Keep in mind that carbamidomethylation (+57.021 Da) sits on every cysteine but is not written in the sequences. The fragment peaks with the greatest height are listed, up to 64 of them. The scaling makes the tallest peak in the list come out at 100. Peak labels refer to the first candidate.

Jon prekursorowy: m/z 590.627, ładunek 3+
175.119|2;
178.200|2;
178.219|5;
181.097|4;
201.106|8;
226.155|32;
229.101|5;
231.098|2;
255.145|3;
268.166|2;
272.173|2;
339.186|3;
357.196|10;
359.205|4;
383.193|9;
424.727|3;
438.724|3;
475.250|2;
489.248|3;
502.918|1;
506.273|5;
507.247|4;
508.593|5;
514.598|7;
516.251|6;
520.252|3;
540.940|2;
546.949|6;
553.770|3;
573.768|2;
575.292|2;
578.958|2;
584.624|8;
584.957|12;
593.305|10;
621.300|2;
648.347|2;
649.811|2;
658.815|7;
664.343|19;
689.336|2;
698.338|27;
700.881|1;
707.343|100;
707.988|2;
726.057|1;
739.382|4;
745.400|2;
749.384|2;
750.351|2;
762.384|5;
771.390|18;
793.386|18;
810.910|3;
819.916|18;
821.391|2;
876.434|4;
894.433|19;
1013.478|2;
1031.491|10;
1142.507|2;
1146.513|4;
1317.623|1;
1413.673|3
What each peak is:
* 175.119 = y1
* 201.106 = a2
* 226.155 = internal-PK
* 229.101 = b2
* 231.098 = internal-TE
* 255.145 = y2-NH3
* 268.166 = internal-PGL
* 272.173 = y2
* 339.186 = b3-H2O
* 357.196 = b3
* 359.205 = y3
* 383.193 = internal-PGLD
* 438.724 = b8(2+)
* 489.248 = b9(2+)
* 506.273 = y4
* 507.247 = y9-H2O(2+)
* 514.598 = y14(3+)
* 516.251 = y9(2+)
* 520.252 = internal-PGLDH
* 546.949 = y15(3+)
* 553.770 = b10(2+)
* 573.768 = y10(2+)
* 575.292 = y5-H2O
* 584.624 = parent-H2O(3+)
* 584.957 = parent-NH3(3+)
* 593.305 = y5
* 621.300 = y11-H2O(2+)
* 649.811 = y12-H2O(2+)
* 658.815 = y12(2+)
* 664.343 = y6
* 698.338 = y13-H2O(2+)
* 707.343 = y13(2+)
* 739.382 = b7
* 762.384 = y14-H2O(2+)
* 771.390 = y14(2+)
* 793.386 = y7
* 810.910 = y15-H2O(2+)
* 819.916 = y15(2+)
* 876.434 = b8
* 894.433 = y8
* 1013.478 = y9-H2O
* 1031.491 = y9
* 1146.513 = y10
* 1413.673 = y13
Possible peptides:
#1 MPKPGLDHTEASFSPR	secure, 99%
Chemical formula: C77H120N22O24S; Bonds covered: 14 of 15; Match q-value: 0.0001

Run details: This sample is of Macaca mulatta origin. Sample conditions: material: depleted plasma; health: cortical injury of primary motor cortex; time: 14 days after injury (before second infusion). The sample was digested using trypsin. Fragment spectra were generated by HCD and measured on Orbitrap Fusion Lumos.